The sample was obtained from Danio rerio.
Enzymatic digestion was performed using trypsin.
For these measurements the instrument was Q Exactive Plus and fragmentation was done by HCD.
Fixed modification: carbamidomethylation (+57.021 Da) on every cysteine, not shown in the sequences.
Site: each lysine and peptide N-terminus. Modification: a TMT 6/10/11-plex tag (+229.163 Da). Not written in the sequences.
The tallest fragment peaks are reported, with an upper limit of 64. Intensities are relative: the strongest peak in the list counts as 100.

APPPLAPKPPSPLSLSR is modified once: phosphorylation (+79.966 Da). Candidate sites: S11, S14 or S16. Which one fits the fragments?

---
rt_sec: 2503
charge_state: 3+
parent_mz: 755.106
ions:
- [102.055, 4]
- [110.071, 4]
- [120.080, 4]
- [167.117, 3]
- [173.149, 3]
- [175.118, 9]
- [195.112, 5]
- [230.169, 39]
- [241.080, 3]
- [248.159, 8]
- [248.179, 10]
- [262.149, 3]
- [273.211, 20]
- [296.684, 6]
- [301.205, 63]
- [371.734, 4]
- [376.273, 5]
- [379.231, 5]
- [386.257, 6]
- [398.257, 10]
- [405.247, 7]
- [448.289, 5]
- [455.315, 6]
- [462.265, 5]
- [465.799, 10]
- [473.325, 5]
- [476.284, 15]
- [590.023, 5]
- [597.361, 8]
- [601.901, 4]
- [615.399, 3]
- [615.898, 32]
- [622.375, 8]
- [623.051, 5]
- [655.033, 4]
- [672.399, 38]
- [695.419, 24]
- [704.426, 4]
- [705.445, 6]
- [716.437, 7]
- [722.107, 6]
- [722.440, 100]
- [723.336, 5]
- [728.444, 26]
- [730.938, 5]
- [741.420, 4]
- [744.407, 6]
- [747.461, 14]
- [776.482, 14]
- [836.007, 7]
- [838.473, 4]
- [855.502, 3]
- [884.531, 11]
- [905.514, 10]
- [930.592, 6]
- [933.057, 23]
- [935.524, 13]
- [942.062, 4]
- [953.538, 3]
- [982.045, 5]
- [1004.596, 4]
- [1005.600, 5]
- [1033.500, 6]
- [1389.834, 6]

Agreement with y4 at 462.265 and y6 at 672.399 is found for S11 but not for S14. There is a fit between y2 at 262.149, y4 at 462.265 and y6 at 672.399 and S11, and none between y2 at 262.149, y4 at 462.265 and y6 at 672.399 and S16. APPPLAPKPPS(ph)PLSLSR, modified at S11.

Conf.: 99%
Interpreted peaks:
mz,ion
175.118,y1
262.149,y2
462.265,y4
672.399,y6
1033.500,y9
744.407,y11²⁺
982.045,y16²⁺
655.033,y16³⁺
301.205,b1
398.257,b2
705.445,b5
776.482,b6
615.898,b8²⁺
741.420,y7-H3PO4
838.473,y8-H3PO4
935.524,y9-H3PO4
1389.834,y11-H3PO4
695.419,y11-H3PO4²⁺
730.938,y12-H3PO4²⁺
836.007,y14-H3PO4²⁺
884.531,y15-H3PO4²⁺
933.057,y16-H3PO4²⁺
747.461,b11-H3PO4²⁺
273.211,a1
722.440,precursor-H3PO4³⁺
167.117,internal PP-CO
195.112,internal PP
379.231,internal PPLA
405.247,internal PPPL
455.315,internal PK
476.284,internal PPPLA
230.169,tag ion